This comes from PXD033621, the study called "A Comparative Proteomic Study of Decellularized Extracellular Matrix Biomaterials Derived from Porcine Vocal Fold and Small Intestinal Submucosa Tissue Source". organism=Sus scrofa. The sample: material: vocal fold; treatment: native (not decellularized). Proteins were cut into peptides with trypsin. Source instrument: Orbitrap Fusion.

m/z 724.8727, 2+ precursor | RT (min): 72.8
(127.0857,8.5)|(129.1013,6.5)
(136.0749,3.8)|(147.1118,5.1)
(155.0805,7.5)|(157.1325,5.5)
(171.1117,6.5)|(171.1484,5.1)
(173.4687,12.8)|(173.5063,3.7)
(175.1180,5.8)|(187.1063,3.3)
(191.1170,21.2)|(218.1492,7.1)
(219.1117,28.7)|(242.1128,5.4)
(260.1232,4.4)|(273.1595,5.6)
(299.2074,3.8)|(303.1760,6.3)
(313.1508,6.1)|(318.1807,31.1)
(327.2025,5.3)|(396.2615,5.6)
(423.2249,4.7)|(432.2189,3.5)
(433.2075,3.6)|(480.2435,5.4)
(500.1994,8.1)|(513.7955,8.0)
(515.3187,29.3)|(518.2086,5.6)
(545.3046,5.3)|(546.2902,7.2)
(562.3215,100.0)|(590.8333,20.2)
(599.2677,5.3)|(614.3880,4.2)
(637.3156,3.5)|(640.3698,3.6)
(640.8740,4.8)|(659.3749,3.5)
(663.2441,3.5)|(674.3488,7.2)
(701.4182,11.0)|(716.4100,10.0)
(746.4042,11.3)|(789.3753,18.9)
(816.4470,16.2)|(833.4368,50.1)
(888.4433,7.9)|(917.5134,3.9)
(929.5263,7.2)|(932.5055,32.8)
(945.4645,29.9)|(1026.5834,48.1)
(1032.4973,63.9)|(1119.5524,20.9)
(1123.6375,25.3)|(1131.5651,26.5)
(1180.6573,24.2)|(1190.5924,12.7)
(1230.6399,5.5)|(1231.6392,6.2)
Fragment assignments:
175.1180 → y1
303.1760 → y2
432.2189 → y3
545.3046 → y4
674.3488 → y5
789.3753 → y6
888.4433 → y7
945.4645 → y8
1032.4973 → y9
1131.5651 → y10
1230.6399 → y11
219.1117 → b2
318.1807 → b3
191.1170 → a2
1231.6392 → y11 13C
Match: AFVVSGVDELEQR
Probability correct: 0.99
Mods: none; Molecular formula: C63H101N17O22; Precursor error: +0.1 ppm; Cleavages seen: 11 of 12; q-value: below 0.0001; Observed mass: 1447.731 Da